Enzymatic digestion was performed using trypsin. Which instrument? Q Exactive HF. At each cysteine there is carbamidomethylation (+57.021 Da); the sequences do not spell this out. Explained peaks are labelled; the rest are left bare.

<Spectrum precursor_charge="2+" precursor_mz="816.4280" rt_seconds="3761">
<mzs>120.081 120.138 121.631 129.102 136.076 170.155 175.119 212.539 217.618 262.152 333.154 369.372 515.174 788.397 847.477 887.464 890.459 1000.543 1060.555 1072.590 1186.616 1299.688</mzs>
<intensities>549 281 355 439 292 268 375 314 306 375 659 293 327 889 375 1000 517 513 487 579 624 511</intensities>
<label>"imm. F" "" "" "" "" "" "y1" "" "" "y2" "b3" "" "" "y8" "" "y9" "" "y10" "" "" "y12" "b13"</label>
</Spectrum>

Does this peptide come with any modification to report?
Negative.

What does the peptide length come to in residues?
It has 16 residues.

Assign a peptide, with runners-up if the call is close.
FGQLDALVNNAGVASR - near certain